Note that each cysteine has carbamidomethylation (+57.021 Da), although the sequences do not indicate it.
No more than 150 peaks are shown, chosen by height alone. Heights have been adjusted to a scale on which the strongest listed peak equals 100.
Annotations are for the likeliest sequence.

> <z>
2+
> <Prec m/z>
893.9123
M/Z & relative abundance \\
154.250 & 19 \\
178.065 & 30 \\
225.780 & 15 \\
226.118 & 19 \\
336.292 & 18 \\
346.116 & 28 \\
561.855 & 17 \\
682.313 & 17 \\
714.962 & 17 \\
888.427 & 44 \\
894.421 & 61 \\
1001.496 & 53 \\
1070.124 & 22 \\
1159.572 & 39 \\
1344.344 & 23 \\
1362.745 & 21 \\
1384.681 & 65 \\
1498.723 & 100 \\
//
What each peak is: 1001.50 is y8, 1159.57 is y10 +SA, 1384.68 is y12 +PQ, 1498.72 is y14 +GG, 346.12 is b3 +CQG, 226.12 is int(PQ)
Likeliest peptide: CQGGPQSALTQSYSFR, 90%
Formula: C75H115N23O26S; Calculated monoisotopic mass: 1785.8104 Da; Precursor mass error: -0.2 ppm; Share of listed intensity explained: 50%; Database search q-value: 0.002; Protein match: Dipeptidyl aminopeptidase/acylaminoacyl peptidase (SAMN05444388_111135, A0A1M5THK4); Species: Flavobacterium johnsoniae; Specificity: one end was not made by the enzyme; Residues the ladder does not order: C1-Q2, P5-Q6, S7-A8, L9-R16

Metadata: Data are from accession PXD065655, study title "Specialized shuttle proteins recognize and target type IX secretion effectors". The sample was sourced from Flavobacterium johnsoniae. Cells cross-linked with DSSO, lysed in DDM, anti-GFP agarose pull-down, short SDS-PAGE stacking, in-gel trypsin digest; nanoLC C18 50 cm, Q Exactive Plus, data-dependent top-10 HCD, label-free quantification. Sample conditions: strain: CJ1827 (streptomycin-resistant derivative of ATCC 17061); material: cell lysate; medium: Casitone Yeast Extract (CYE); extract: anti-GFP co-immunoprecipitation after DSSO cross-linking. Proteolysis was carried out with trypsin. Instrument of acquisition: Q Exactive Plus. Fragment peaks have been charge-reduced to 1+ wherever their charge could be determined.